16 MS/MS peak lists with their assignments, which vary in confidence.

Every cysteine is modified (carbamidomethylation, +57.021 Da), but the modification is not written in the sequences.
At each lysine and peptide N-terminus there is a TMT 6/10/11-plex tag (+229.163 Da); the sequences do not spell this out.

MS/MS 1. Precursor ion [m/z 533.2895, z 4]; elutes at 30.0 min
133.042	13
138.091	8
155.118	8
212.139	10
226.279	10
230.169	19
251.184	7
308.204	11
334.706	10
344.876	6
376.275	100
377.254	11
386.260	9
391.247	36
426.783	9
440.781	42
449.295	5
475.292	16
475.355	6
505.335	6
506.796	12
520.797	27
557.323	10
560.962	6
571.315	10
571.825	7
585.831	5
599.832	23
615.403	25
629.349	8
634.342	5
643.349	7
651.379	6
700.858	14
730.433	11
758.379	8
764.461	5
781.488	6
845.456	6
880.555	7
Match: RGPQLVCTGSDDGT[Dehydrated]VK
Estimated probability: 85%
Organism: Homo sapiens
Peak assignments: 133.042: imm C(cam); 230.169: tag ion; 308.204: y(4) 2+; 334.706: b(4) 2+; 376.275: y(1); 391.247: b(5) 2+; 440.781: b(6) 2+; 520.797: b(7) 2+; 571.315: b(8) 2+; 599.832: b(9) 2+; 615.403: y(4); 634.342: b(10)-H2O 2+; 643.349: b(10) 2+; 651.379: b(4)-NH3; 700.858: b(11) 2+; 730.433: y(5); 758.379: b(12) 2+; 764.461: b(5)-NH3; 781.488: b(5); 845.456: y(6); 880.555: b(6)

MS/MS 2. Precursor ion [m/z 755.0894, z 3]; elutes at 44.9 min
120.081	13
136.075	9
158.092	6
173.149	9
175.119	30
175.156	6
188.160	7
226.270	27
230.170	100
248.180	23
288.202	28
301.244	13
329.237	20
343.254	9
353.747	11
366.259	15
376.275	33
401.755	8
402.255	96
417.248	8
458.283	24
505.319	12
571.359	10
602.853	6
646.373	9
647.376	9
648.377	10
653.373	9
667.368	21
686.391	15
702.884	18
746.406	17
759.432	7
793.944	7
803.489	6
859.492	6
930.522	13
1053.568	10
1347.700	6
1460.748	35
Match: TKN[Deamidated]LSSNEAISLEEIR
Estimated probability: 99%
Organism: Homo sapiens
Peak assignments: 158.092: y(1)-NH3; 175.119: y(1); 230.170: tag ion; 288.202: y(2); 402.255: b(3) 2+; 417.248: y(3); 602.853: b(7) 2+; 667.368: b(8) 2+; 702.884: b(9) 2+; 746.406: y(6); 759.432: b(10) 2+; 793.944: b(11)-H2O 2+; 803.489: b(3); 859.492: y(7); 930.522: y(8); 1347.700: y(12); 1460.748: y(13)

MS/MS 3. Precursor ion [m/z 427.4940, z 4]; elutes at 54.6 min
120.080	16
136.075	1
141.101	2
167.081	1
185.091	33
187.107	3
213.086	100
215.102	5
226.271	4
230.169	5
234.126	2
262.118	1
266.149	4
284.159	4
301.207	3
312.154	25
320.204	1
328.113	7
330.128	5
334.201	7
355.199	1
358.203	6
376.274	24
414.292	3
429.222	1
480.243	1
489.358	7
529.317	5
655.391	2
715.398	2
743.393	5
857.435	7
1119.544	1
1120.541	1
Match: ALDT[Dehydrated]MNFDVIK
Estimated probability: 85%
Peak assignments: 120.080: imm F; 230.169: tag ion; 301.207: b(1); 312.154: internal LDT[Dehydrated]; 376.274: y(1); 414.292: b(2); 489.358: y(2); 529.317: b(3); 715.398: a(5); 743.393: b(5); 857.435: b(6)

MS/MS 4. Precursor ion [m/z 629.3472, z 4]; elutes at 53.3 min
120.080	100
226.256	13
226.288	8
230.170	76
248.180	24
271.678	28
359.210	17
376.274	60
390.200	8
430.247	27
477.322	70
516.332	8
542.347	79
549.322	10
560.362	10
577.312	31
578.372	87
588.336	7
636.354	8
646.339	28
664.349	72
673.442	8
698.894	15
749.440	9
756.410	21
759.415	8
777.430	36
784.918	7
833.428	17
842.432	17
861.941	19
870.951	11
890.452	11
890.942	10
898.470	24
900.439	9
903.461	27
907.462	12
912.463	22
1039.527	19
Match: EAFSLFDKDGDGT[Dehydrated]ITTK
Estimated probability: 50%
Next best: EAFSLFDKDGD[Dehydrated]GTITTK (30%)
The site of the modification is ambiguous.
Peak assignments under the best match: 120.080: imm F; 230.170: tag ion; 359.210: b(1); 376.274: y(1); 430.247: b(2); 477.322: y(2); 549.322: a(3); 560.362: y(3)-H2O; 577.312: b(3); 578.372: y(3); 636.354: a(4); 646.339: b(4)-H2O; 664.349: b(4); 673.442: y(4)-H2O; 698.894: b(8) 2+; 749.440: a(5); 756.410: b(9) 2+; 759.415: b(5)-H2O; 777.430: b(5); 784.918: b(10) 2+; 833.428: b(11)-H2O 2+; 842.432: b(11) 2+; 861.941: b(12)-H2O 2+; 870.951: b(12) 2+; 903.461: b(13)-H2O 2+; 912.463: b(13) 2+; 1039.527: b(7)

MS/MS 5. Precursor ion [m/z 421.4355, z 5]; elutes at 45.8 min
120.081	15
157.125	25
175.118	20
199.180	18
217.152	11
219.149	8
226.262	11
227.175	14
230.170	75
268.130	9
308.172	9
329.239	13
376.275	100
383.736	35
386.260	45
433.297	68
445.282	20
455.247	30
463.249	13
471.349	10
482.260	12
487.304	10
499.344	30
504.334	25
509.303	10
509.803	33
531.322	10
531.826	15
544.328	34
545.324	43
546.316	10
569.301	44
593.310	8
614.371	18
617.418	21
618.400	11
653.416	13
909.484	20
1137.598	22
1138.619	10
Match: VGIDT[Dehydrated]PDIDIHGPEGK
Estimated probability: 65%
Next best: VGIDTPD[Dehydrated]IDIHGPEGK (25%)
The site of the modification is ambiguous.
Organism: Homo sapiens
Peak assignments under the best match: 217.152: y(2) 2+; 230.170: tag ion; 308.172: internal IHG; 329.239: b(1); 376.275: y(1); 386.260: b(2); 433.297: y(2); 471.349: a(3); 499.344: b(3); 544.328: y(3)-H2O; 614.371: b(4); 909.484: b(7); 1137.598: b(9)

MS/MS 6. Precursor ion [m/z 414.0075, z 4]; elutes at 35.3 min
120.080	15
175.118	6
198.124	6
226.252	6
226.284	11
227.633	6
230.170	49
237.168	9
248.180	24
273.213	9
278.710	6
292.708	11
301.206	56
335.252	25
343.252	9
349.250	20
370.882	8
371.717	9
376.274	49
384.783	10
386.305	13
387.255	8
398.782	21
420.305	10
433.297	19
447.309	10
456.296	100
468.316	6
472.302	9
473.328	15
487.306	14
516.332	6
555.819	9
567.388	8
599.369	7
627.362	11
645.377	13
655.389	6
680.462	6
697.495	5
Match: RVVIVDPET[Dehydrated]GK
Estimated probability: 85%
Next best: RVVIVDPE[Dehydrated]TGK (5%)
The site of the modification is ambiguous.
Organism: Homo sapiens
Peak assignments under the best match: 230.170: tag ion; 292.708: b(3) 2+; 349.250: b(4) 2+; 371.717: y(5) 2+; 376.274: y(1); 398.782: b(5) 2+; 433.297: y(2); 456.296: b(6) 2+; 468.316: b(2)-NH3; 516.332: y(3); 567.388: b(3)-NH3; 627.362: y(4)-H2O; 645.377: y(4); 680.462: b(4)-NH3; 697.495: b(4)

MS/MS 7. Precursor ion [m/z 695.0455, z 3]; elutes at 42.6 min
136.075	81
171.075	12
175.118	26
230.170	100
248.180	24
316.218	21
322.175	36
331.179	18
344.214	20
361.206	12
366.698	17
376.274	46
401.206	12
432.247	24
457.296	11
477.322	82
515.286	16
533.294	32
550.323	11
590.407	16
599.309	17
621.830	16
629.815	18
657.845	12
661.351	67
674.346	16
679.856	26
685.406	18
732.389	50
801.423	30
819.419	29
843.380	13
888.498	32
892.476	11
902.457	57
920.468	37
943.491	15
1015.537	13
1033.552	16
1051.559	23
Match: no peptide assigned

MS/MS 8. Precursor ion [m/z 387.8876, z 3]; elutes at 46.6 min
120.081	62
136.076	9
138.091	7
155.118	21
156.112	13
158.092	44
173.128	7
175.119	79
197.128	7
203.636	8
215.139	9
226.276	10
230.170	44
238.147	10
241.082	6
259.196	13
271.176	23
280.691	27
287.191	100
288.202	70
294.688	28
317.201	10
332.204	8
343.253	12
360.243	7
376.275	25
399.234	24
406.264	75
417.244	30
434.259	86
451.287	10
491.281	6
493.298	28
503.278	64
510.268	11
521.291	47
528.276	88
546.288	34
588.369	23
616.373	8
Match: GFSLE[Dehydrated]ELR
Estimated probability: 75%
Next best: GFSLEE[Dehydrated]LR (5%); GFS[Dehydrated]LEELR (5%)
The site of the modification is ambiguous.
Organism: Homo sapiens
Peak assignments under the best match: 120.081: imm F; 158.092: y(1)-NH3; 175.119: y(1); 230.170: tag ion; 241.082: internal E[Dehydrated]E; 259.196: a(1); 271.176: y(2)-NH3; 287.191: b(1); 288.202: y(2); 399.234: y(3)-H2O; 406.264: a(2); 417.244: y(3); 434.259: b(2); 493.298: a(3); 503.278: b(3)-H2O; 510.268: y(4)-H2O; 521.291: b(3); 528.276: y(4)

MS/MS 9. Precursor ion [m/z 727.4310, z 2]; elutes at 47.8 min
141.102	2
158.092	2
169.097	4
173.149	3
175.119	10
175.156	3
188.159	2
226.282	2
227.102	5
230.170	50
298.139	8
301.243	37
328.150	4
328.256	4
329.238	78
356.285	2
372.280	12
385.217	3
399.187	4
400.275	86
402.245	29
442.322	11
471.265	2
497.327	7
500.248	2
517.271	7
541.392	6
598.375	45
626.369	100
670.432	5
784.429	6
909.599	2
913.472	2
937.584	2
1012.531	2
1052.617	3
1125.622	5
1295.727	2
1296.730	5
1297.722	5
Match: VLVEGPLN[Deamidated]NLR
Estimated probability: 99%
Organism: Homo sapiens
Peak assignments: 158.092: y(1)-NH3; 175.119: y(1); 230.170: tag ion; 301.243: a(1); 329.238: b(1); 385.217: y(3)-NH3; 402.245: y(3); 442.322: b(2); 500.248: y(4)-NH3; 517.271: y(4); 541.392: b(3); 670.432: b(4); 784.429: y(7); 909.599: a(7); 913.472: y(8); 937.584: b(7); 1012.531: y(9); 1052.617: b(8); 1125.622: y(10)

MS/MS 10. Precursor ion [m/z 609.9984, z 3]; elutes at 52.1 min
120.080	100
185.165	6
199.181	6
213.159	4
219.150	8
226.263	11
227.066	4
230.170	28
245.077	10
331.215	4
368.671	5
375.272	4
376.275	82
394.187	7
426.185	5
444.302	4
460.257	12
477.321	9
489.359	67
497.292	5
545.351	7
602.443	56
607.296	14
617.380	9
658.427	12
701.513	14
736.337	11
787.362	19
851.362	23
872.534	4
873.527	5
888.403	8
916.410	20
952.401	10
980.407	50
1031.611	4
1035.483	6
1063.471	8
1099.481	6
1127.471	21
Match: TEM[Oxidation]EN[Deamidated]EFVLIK
Estimated probability: 99%
Organism: Homo sapiens
Peak assignments: 120.080: imm F; 185.165: internal VL-CO; 213.159: internal VL; 227.066: internal EN[Deamidated]-H2O; 230.170: tag ion; 245.077: internal EN[Deamidated]; 331.215: b(1); 376.275: y(1); 460.257: b(2); 489.359: y(2); 602.443: y(3); 607.296: b(3); 701.513: y(4); 736.337: b(4); 787.362: b(5)-CH4SO; 851.362: b(5); 916.410: b(6)-CH4SO; 980.407: b(6); 1063.471: b(7)-CH4SO; 1099.481: a(7); 1127.471: b(7)

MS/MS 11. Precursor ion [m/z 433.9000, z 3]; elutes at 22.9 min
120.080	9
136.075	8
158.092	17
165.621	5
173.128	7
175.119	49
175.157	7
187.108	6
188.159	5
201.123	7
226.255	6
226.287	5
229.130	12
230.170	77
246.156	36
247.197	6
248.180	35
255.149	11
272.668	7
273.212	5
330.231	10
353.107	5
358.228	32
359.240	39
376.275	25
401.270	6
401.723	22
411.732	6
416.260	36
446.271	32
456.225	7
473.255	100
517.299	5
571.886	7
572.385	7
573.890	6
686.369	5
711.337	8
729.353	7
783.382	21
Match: QDVD[Dehydrated]NASLAR
Estimated probability: 85%
Organism: Homo sapiens
Peak assignments: 158.092: y(1)-NH3; 173.128: internal SL-CO; 175.119: y(1); 201.123: internal SL; 229.130: y(2)-NH3; 230.170: tag ion; 246.156: y(2); 330.231: a(1); 358.228: b(1); 359.240: y(3); 446.271: y(4); 456.225: b(2)-NH3; 473.255: b(2); 711.337: y(7)-NH3; 783.382: b(5)

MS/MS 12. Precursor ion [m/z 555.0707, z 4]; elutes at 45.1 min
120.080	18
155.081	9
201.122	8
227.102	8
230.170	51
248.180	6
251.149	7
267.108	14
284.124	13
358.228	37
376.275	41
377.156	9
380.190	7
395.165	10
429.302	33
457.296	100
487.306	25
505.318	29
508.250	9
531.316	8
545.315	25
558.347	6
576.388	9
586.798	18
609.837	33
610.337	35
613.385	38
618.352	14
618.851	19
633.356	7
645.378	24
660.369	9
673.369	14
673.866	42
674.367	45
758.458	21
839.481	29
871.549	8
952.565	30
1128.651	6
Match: AGVVGPELHEQLLS[Dehydrated]AEK
Estimated probability: 65%
Next best: AGVVGPELHEQLLSAE[Dehydrated]K (20%)
The site of the modification is ambiguous.
Organism: Homo sapiens
Peak assignments under the best match: 155.081: internal GP; 227.102: internal PE; 230.170: tag ion; 251.149: internal LH; 267.108: internal HE; 284.124: internal GPE; 358.228: b(2); 376.275: y(1); 377.156: internal HEQ-H2O; 380.190: internal ELH; 395.165: internal HEQ; 429.302: a(3); 457.296: b(3); 487.306: y(2)-H2O; 505.318: y(2); 508.250: internal LHEQ; 545.315: b(9) 2+; 558.347: y(3)-H2O; 609.837: b(10) 2+; 610.337: b(10) 2+ M+1; 613.385: b(5); 633.356: y(9) 2+; 645.378: y(4); 673.866: b(11) 2+; 674.367: b(11) 2+ M+1; 758.458: y(5); 839.481: b(7); 871.549: y(6); 952.565: b(8); 1128.651: y(8)

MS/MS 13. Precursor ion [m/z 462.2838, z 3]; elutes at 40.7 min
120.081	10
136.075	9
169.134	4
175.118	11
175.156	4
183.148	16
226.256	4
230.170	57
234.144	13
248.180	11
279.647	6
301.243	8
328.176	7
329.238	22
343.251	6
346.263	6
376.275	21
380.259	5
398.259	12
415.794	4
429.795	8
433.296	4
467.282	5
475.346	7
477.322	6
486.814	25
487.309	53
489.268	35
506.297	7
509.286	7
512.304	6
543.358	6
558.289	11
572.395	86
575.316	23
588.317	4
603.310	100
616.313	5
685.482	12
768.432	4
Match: VCNPIIT[Dehydrated]K
Estimated probability: 60%
Peak assignments: 230.170: tag ion; 301.243: a(1); 329.238: b(1); 376.275: y(1); 489.268: b(2); 572.395: y(3); 575.316: a(3); 603.310: b(3); 685.482: y(4)

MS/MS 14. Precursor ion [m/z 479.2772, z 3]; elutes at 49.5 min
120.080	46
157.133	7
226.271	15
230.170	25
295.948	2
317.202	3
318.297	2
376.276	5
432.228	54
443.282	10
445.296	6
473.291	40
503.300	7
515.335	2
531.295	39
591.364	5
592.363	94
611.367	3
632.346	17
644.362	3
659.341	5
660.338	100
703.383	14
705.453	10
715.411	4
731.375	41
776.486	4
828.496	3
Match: SDVEAIFS[Dehydrated]K
Estimated probability: 90%
Peak assignments: 120.080: imm F; 230.170: tag ion; 317.202: b(1); 376.276: y(1); 432.228: b(2); 445.296: y(2); 503.300: a(3); 531.295: b(3); 592.363: y(3); 632.346: a(4); 660.338: b(4); 703.383: a(5); 705.453: y(4); 731.375: b(5); 776.486: y(5)

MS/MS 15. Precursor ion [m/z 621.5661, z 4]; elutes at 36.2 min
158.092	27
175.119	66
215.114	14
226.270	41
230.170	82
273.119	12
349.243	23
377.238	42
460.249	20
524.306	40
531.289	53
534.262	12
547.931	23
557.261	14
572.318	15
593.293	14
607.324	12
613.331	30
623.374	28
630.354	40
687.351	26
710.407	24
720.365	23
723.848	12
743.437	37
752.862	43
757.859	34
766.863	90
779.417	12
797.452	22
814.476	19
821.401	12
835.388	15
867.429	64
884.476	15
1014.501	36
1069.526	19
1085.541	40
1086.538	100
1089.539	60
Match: NIDDGT[Dehydrated]SDRPYSHALVAGIDR
Estimated probability: 35%
Next best: NIDDGTS[Dehydrated]DRPYSHALVAGIDR (30%); NIDDGTSD[Dehydrated]RPYSHALVAGIDR (15%); NIDDGTSDRPYS[Dehydrated]HALVAGIDR (10%)
The site of the modification is ambiguous.
Organism: Homo sapiens
Peak assignments under the best match: 158.092: y(1)-NH3; 175.119: y(1); 230.170: tag ion; 273.119: y(2)-NH3; 460.249: y(4); 531.289: y(5); 557.261: b(13) 3+; 572.318: b(3); 593.293: b(9) 2+; 613.331: y(6)-NH3; 630.354: y(6); 687.351: b(4); 743.437: y(7); 757.859: b(12)-H2O 2+; 766.863: b(12) 2+; 797.452: y(8)-NH3; 814.476: y(8); 835.388: b(13) 2+

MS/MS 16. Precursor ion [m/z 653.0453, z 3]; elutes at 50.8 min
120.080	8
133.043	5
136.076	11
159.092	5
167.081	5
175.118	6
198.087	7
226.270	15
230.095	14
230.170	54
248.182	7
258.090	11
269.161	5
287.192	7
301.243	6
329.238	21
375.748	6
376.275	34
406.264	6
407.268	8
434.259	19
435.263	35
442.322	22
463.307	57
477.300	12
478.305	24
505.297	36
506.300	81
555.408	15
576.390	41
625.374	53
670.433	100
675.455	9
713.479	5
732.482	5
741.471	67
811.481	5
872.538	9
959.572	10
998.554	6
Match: VLLDAPCSGT[Dehydrated]GVISK
Estimated probability: 70%
Next best: VLLDAPCS[Dehydrated]GTGVISK (20%)
The site of the modification is ambiguous.
Organism: Homo sapiens
Peak assignments under the best match: 133.043: imm C(cam); 198.087: internal GT[Dehydrated]G; 230.095: internal PC-CO; 230.170: tag ion; 258.090: internal PC; 301.243: a(1); 329.238: b(1); 376.275: y(1); 442.322: b(2); 463.307: y(2); 555.408: b(3); 576.390: y(3); 670.433: b(4); 675.455: y(4); 713.479: a(5); 732.482: y(5); 741.471: b(5); 872.538: y(7); 959.572: y(8); 998.554: b(7)

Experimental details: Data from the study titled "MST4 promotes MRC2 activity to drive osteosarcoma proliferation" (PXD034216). Organism(s): Homo sapiens. The study examines how the kinase MST4 drives osteosarcoma cell proliferation. SaOS-2 osteosarcoma cells overexpressing MST4 were compared with empty-vector control cells (three dish replicates each) by TMT-labelled quantitative proteomics, with follow-up PRM validation and siRNA knockdown of candidate proteins. The sample: strain: SaOS-2; material: osteosarcoma cells; tmt mix: MST4 overexpression and empty vector control, three replicates each. The protein sample was treated with trypsin for digestion. These are HCD spectra acquired on Orbitrap Fusion.